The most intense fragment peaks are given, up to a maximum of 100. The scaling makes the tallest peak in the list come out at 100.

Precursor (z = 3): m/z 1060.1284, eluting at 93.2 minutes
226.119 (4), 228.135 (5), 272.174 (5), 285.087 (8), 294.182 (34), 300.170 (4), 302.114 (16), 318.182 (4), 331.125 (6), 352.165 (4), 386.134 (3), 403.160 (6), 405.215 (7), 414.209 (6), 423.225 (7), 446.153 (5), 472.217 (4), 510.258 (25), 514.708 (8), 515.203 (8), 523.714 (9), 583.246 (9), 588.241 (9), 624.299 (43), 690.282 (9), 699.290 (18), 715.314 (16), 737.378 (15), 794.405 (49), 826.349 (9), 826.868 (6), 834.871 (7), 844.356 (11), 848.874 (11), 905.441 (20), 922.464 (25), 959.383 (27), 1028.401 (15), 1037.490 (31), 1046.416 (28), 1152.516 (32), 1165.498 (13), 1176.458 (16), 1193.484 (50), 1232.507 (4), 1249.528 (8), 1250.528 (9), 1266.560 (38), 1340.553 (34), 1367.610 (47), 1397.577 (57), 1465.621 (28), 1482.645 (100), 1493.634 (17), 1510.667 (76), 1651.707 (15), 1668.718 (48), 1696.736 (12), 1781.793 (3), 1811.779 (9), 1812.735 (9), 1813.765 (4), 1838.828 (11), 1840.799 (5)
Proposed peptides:
* QERWDEDSFFGLWDTNDDQGLNSEFK (0.99)
Chemical formula: C140H192N36O50
Calculated monoisotopic mass: 3177.3588 Da
Mass error: +1.4 ppm
Backbone bonds with an ion: 21 of 25
Source protein: YLP motif-containing protein 1 (Ylpm1, Q9R0I7)
Order taken from the database: Q1-R3, W4-D5, F25-K26
Labelled peaks: 1482.65 y13 | 1510.67 b12 | 1397.58 b11 | 1193.48 b9 | 794.41 y7 | 1668.72 y14 | 1367.61 y12 | 624.30 y5 | 1266.56 y11 | 1340.55 b10 | 294.18 y2 | 1152.52 y10 | 1037.49 y9 | 1465.62 y13-NH3 | 1046.42 b8 | 959.38 b7 | 922.46 y8 | 510.26 y4 | 905.44 y8-NH3 | 699.29 b11++ | 1493.63 b12-NH3 | 1176.46 b9-NH3 | 302.11 int WD | 715.31 b5 | 1651.71 y14-NH3 | 1028.40 b8-H2O | 737.38 y6 | 1165.50 a9 | 1696.74 b13 | 1838.83 y16 | 844.36 b6 | 848.87 b13++ | 523.71 b8++ | 690.28 b11-H2O++ | 826.35 b6-H2O | 588.24 b9-H2O++ | 1250.53 y11-NH3 isotope | 1811.78 b14 | 514.71 b8-H2O++ | 515.20 b8-NH3++ | 1249.53 y11-NH3 | 423.23 y3 | 405.22 y3-H2O | 834.87 y14++ | 414.21 b3 | 331.13 int DTN | 403.16 int WDT | 446.15 int DTND | 228.14 int LN | 272.17 int LW-CO | 472.22 int GLWD | 352.17 int FFG | 318.18 int FGL | 300.17 int LW | 1781.79 y15

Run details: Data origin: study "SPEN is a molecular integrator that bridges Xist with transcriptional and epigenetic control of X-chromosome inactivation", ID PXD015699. This one is from Mus musculus. The sample: material: nuclear extract; extract: GFP-trap immunoprecipitate. Digested with trypsin. MS/MS on Q Exactive HF-X, fragmentation by HCD.